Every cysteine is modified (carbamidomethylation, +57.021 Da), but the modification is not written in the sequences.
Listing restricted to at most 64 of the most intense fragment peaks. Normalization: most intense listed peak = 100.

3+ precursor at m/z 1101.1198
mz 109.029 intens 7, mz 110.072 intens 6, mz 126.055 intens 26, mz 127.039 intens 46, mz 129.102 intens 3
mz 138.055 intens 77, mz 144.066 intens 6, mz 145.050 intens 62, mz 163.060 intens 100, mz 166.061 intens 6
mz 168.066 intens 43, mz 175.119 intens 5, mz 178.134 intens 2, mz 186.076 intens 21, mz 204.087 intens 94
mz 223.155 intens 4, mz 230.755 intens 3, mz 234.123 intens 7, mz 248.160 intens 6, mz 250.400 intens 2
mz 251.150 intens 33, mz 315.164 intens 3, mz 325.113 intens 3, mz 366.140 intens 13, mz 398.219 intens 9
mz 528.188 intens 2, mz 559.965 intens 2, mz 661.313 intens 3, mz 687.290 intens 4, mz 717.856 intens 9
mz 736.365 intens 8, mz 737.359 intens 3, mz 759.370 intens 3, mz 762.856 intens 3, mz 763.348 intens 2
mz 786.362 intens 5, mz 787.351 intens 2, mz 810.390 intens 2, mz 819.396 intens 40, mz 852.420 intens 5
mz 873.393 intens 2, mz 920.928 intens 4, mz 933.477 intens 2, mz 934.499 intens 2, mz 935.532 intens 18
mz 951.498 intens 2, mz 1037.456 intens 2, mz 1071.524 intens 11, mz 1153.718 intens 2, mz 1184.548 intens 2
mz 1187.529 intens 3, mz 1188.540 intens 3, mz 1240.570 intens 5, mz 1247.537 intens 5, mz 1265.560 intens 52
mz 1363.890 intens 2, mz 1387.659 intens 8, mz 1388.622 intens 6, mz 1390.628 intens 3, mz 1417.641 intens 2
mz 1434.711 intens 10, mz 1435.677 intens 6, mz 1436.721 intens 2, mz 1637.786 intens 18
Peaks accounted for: 248.16 [y2 +TK], 1184.55 [y10], 661.31 [y11^2 +H], 251.15 [b2 +LH], 398.22 [b3 +F], 687.29 [b5 +CE], 786.36 [b6 +V], 873.39 [b7 +S], 129.10 [y1-H2O], 223.16 [a2], 138.06 [HexNAc fragment oxonium], 144.07 [HexNAc fragment oxonium], 168.07 [HexNAc-2H2O oxonium], 186.08 [HexNAc-H2O oxonium], 204.09 [HexNAc oxonium], 366.14 [HexHexNAc oxonium], 528.19 [Hex2HexNAc oxonium], 717.86 [Y0^2], 819.40 [Y1^2], 920.93 [Y2^2], 1434.71 [Y0], 1637.79 [Y1], 315.16 [int. SNI], 110.07 [imm H]
Call: LHFCEVSSN(+1864.63)ITK at M+2 (90%)
Modifications: an N-glycan of composition HexNAc2Hex9 on N9; Bond coverage: 7 of 11; Precursor neutral mass: 3300.338 Da (M+2 peak)

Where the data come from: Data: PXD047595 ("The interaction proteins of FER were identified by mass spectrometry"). The material is from Arabidopsis thaliana. Sample conditions: genotype: FER-GFP transgenic; treatment: FER-GFP pull-down. The proteins were cleaved with trypsin. Mass spectrometer: Q Exactive Plus. Fragmentation method: HCD.